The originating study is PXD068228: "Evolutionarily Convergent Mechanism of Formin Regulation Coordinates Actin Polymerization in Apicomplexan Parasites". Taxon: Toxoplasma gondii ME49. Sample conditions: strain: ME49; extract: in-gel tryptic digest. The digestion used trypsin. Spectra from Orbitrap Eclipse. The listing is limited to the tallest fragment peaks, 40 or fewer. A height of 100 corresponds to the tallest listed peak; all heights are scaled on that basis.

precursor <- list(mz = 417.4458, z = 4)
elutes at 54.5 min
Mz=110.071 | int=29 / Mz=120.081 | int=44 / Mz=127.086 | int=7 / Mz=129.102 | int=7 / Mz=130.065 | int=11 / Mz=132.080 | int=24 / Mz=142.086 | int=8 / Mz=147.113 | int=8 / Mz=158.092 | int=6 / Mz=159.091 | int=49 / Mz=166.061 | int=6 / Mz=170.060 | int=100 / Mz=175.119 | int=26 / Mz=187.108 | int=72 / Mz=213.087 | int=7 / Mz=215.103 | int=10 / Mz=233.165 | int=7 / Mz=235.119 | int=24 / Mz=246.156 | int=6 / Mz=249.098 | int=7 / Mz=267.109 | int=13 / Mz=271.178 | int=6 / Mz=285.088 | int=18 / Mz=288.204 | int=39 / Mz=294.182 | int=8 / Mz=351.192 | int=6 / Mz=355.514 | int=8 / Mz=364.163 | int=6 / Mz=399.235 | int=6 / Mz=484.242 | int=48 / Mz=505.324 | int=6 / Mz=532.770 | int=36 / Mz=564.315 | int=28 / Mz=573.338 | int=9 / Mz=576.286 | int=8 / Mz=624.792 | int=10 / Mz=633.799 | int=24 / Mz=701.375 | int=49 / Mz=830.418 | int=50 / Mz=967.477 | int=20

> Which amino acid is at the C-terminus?
R, that is, arginine.

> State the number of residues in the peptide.
The peptide is 13 residues long.

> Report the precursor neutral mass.
1665.754 Da, obtained as 4 × (m/z − 1.00728).

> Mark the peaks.
internal-DV-CO 187.108
y6 830.418
W immonium 159.091
y5 701.375
y7 2+ 484.242
F immonium 120.081
y2 288.204
y8 2+ 532.770
H immonium 110.071
y4 564.315
y1 175.119
y10 2+ 633.799
internal-PH 235.119
y7 967.477
internal-HE 267.109
internal-DV 215.103
y10-H2O 2+ 624.792
y8 3+ 355.514
y9 2+ 576.286
internal-HE-H2O 249.098
y2-NH3 271.178
y5 2+ 351.192
y3-H2O 399.235
internal-PHE 364.163
y1-NH3 158.092

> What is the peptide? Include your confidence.
  WDVDSPHEHFELR - 99%

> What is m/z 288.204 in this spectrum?
The ion at m/z 288.204 is y2, corresponding to the last 2 residues (LR), charge 1+.

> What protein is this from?
Cysteine repeat modular protein A (TGRH88_069420, A0A7J6K144), residues 602 to 614.

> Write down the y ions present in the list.
y1, y2, y4, y5, y6, y7, y8, y9 and y10.

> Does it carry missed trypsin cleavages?
Count: 0.